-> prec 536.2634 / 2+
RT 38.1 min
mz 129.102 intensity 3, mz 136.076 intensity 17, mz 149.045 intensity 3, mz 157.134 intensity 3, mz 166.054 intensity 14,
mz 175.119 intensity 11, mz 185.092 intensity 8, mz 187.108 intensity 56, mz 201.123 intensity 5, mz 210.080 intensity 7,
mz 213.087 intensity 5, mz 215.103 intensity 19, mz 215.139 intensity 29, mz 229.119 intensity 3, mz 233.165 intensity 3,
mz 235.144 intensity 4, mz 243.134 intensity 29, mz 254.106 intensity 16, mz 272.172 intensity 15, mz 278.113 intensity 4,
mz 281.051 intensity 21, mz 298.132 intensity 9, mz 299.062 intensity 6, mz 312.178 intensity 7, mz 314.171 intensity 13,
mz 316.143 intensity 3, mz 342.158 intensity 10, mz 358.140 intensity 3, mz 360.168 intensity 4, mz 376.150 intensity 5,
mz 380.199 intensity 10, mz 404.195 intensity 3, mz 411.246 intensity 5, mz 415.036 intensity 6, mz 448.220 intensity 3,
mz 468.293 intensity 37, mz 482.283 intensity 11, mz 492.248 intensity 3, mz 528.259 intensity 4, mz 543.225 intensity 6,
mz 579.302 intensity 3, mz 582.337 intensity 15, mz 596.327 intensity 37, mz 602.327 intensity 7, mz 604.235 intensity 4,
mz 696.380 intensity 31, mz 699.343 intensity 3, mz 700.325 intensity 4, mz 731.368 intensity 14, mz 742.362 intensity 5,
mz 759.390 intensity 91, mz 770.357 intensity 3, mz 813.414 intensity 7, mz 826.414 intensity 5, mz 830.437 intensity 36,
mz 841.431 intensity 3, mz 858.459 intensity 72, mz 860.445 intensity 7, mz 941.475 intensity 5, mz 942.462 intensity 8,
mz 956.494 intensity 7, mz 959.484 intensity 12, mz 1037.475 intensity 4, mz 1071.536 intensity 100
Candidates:
* DPYNNPVPR: very high
Modified residues: none | Monoisotopic mass: 1070.5145 Da | Mass error: -2.1 ppm | Share of listed intensity explained: 17% | Precursor neutral mass: 1070.512 Da | Residues the ladder does not order: P6-V7
What each peak is:
y1: 175.119
y2: 272.172
y4: 468.293
y5: 582.337
y6: 696.380
y8: 956.494
b2: 213.087
b3: 376.150
b5: 604.235
b3-H2O: 358.140
a2: 185.092
imm Y: 136.076

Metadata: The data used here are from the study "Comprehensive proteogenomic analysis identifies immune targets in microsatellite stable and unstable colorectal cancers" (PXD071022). Sample: Homo sapiens. Sample details: material: primary tumor tissue (colon); clinical group: colorectal adenocarcinoma; extract: HLA class I peptides (W6/32 immunoprecipitation). No enzymatic digestion preceded the measurement of these peptides. The experiment used Orbitrap Ascend as its mass spectrometer.